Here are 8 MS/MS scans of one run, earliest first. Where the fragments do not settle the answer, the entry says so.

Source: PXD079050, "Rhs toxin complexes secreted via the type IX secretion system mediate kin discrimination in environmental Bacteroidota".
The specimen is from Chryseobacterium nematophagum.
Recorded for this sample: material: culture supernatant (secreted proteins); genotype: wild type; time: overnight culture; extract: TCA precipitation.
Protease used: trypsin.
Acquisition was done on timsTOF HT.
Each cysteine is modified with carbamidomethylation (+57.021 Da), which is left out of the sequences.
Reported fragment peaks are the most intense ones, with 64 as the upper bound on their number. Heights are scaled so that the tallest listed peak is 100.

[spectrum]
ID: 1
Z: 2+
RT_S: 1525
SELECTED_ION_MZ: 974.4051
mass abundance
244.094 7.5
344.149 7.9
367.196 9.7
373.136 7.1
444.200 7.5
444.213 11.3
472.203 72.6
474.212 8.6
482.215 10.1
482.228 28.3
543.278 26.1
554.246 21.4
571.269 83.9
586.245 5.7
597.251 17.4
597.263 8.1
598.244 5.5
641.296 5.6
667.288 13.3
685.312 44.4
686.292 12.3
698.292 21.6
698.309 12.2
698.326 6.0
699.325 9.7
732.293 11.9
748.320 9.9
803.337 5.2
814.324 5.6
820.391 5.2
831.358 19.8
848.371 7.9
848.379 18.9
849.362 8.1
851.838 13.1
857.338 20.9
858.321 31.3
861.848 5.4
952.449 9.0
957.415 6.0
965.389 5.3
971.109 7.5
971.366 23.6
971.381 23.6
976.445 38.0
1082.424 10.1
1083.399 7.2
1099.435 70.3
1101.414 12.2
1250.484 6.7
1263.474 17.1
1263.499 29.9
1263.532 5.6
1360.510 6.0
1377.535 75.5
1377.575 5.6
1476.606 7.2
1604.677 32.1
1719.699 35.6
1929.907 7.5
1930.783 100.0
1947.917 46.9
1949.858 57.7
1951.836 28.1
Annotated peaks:
* 571.269 = b5
* 1377.535 = y11
* 472.203 = b4
* 685.312 = b6
* 976.445 = b8
* 1719.699 = y14
* 1604.677 = y13
* 858.321 = y7
* 1263.499 = y10
* 482.228 = y4
* 543.278 = a5
* 698.292 = y6
* 554.246 = b5-17
* 831.358 = b7-17
* 848.379 = b7
* 597.251 = y5
* 851.838 = y14-17^2
* 1082.424 = y9-18
* 367.196 = y3
* 344.149 = b3
* 244.094 = int DQ
* 1083.399 = y9-17
* 1476.606 = y12
* 373.136 = int EDQ
* 1360.510 = y11-17
* 965.389 = precursor-18^2
Candidate sequences:
1. VEDQVNYQNCTDN(deam)GYK - 99%

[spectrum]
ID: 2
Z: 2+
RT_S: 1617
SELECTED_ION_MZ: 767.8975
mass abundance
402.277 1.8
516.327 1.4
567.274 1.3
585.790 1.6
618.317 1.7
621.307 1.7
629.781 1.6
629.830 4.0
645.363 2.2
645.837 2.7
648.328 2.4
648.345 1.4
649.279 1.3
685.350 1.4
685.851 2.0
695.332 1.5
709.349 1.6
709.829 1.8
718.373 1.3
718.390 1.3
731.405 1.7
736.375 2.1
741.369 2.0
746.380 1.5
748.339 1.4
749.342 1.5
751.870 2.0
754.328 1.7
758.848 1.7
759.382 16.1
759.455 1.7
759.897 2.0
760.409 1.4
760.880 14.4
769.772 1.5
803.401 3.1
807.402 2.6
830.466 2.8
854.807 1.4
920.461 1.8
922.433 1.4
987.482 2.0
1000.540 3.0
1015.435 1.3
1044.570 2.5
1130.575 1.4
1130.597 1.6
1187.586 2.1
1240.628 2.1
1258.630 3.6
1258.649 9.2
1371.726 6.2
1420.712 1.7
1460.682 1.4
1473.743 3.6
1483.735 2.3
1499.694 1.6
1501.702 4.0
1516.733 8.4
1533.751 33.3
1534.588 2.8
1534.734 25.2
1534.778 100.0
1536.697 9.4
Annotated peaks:
* 1534.778 = precursor
* 759.382 = precursor-17^2
* 1371.726 = y11
* 629.830 = y10^2
* 1258.630 = y10
* 1000.540 = y8
* 645.363 = y5
* 1240.628 = y10-18
* 402.277 = y3
* 621.307 = y10-17^2
* 516.327 = y4
* 649.279 = b5
Candidate sequences:
1. YIQ(deam)ENQLENVKR - 45%
2. YIQEN(deam)QLENVKR - 25%
3. something else - 30%
Same sequence; the site is what is uncertain.

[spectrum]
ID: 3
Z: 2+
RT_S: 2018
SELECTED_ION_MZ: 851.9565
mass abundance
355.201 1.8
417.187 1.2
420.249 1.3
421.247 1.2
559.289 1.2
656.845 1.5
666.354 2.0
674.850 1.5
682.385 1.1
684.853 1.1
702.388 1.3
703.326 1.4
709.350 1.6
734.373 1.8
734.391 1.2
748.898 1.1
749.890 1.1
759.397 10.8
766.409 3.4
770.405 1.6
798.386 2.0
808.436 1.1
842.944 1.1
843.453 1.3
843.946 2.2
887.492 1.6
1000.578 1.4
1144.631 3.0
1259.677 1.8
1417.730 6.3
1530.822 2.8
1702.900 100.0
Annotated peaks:
* 1702.900 = precursor
* 759.397 = y7
* 1417.730 = y14
* 1144.631 = y11
* 1530.822 = y15
* 798.386 = b9-18
* 734.373 = b15-18^2
* 1259.677 = y12
* 355.201 = b4-18
* 887.492 = y8
* 656.845 = y13-18^2
* 703.326 = b8
* 1000.578 = y9
* 420.249 = y4
* 843.453 = precursor-17^2
* 842.944 = precursor-18^2
Candidate sequences:
1. TALSADGSLKPNQTTAK - 99%

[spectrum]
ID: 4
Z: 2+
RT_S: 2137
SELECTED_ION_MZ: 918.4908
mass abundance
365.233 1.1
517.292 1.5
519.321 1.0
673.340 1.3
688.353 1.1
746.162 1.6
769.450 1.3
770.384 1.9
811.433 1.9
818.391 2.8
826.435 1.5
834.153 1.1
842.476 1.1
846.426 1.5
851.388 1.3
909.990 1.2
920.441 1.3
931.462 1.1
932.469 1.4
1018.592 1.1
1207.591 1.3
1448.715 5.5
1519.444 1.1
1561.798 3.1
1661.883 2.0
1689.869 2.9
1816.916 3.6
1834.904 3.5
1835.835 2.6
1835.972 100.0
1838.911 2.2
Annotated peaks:
* 1835.972 = precursor
* 1448.715 = b13
* 1561.798 = b14
* 1689.869 = b15
* 818.391 = y7
* 517.292 = y4
* 826.435 = y14^2
* 909.990 = precursor-17^2
* 1018.592 = b9
* 688.353 = y12^2
* 931.462 = y8
Candidate sequences:
1. LAIYGIHHLGDEEIQK - 90%

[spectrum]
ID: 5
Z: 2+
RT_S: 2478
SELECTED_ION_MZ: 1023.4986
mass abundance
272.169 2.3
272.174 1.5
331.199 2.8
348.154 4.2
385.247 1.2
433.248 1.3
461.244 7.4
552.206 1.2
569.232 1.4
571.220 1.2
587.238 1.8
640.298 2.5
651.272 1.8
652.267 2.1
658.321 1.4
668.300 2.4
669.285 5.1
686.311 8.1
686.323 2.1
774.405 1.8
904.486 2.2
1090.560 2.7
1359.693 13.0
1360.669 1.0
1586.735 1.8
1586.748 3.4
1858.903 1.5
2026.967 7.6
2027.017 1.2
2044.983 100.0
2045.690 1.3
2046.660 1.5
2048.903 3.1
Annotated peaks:
* 1359.693 = y13
* 686.311 = b7
* 669.285 = b7-17
* 1090.560 = y10
* 668.300 = b7-18
* 904.486 = y8
* 587.238 = b6
* 272.174 = y2
* 1858.903 = y18
* 569.232 = b6-18
* 658.321 = a7
Candidate sequences:
1. VSNN(deam)NGVPTADAGADYIIPR at M+1 - 40%
2. VSN(deam)NNGVPTADAGADYIIPR at M+1 - 35%
3. something else - 25%

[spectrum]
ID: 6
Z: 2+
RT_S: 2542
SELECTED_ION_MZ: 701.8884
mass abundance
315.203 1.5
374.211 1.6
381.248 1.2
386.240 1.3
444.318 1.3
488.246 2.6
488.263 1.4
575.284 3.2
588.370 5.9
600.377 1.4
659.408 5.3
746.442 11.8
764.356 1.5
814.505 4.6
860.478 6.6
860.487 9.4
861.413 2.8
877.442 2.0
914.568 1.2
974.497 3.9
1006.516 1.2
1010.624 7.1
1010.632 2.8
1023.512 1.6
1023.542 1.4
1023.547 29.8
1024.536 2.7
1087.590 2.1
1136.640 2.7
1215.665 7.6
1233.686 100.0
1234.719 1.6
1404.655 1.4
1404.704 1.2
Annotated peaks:
* 1010.624 = y10
* 814.505 = y8
* 1087.590 = b10
* 315.203 = y3
* 600.377 = y6
* 386.240 = y4
Candidate sequences:
1. YNNPVLTTLAPAK at M+1 - 45%
2. YN(deam)NPVLTTLAPAK - 30%
3. YNN(deam)PVLTTLAPAK - 10%
4. something else - 15%

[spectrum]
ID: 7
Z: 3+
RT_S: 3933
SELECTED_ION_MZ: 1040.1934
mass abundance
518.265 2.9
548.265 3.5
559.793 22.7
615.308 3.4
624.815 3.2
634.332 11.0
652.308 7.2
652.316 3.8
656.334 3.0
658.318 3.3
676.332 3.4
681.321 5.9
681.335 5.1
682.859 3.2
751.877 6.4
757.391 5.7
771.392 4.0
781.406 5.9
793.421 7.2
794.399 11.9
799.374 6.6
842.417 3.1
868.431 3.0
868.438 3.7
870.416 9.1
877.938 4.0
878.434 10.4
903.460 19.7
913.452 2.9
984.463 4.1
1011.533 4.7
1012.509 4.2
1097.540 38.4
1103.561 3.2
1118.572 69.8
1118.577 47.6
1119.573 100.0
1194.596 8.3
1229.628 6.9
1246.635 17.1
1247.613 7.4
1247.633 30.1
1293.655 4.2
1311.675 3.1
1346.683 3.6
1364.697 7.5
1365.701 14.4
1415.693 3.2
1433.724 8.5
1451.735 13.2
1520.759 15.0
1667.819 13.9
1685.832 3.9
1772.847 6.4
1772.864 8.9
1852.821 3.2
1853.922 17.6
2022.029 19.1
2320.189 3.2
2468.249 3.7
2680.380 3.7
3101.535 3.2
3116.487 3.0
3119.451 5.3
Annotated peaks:
* 1119.573 = y11
* 1097.540 = b11
* 1247.633 = y12
* 2022.029 = y20
* 1853.922 = b19-18
* 1520.759 = b16-18
* 1667.819 = y16
* 1451.735 = b15
* 794.399 = y8
* 870.416 = b9
* 1772.864 = b18
* 1433.724 = y14
* 1194.596 = b12
* 1364.697 = b14
* 652.308 = b7
* 1229.628 = y12-18
* 799.374 = b8
* 681.321 = y7
* 1293.655 = b13
* 984.463 = b10
* 877.938 = y17^2
* 1685.832 = b17
* 2680.380 = y27
* 1346.683 = y13
* 615.308 = y12-18^2
* 1415.693 = y14-18
* 2320.189 = y23
* 842.417 = a9
* 913.452 = y18^2
* 518.265 = y6
Candidate sequences:
1. AGFYGGVFANIPVASSFSVQPEVLYN(deam)GAGAK - 90%

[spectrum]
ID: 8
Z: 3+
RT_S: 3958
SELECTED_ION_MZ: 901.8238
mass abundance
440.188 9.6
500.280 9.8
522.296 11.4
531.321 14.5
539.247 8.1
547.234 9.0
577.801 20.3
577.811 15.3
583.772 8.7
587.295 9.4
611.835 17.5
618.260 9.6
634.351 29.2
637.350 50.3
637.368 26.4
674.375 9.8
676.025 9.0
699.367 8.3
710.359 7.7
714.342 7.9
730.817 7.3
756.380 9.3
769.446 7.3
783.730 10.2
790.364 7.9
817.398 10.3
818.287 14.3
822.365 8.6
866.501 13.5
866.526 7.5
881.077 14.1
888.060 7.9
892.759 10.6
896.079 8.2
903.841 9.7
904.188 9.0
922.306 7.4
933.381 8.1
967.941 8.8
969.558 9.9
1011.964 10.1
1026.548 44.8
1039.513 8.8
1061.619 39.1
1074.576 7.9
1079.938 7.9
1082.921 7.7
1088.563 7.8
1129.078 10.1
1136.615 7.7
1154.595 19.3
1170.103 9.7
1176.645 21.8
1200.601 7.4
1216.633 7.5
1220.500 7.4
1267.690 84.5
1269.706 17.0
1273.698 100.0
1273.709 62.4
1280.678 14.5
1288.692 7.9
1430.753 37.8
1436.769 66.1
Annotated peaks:
* 1267.690 = b12
* 1436.769 = y12
* 1273.709 = y11
* 637.350 = y11^2
* 1026.548 = b10
* 1061.619 = y9
* 1430.753 = b13
* 1176.645 = y10
* 1154.595 = b11
* 531.321 = y9^2
* 1136.615 = b11-18
* 1216.633 = y21^2
Candidate sequences:
1. LASPSTQLDIQIYPN(deam)PVTEILYVK - 85%
2. something else - 15%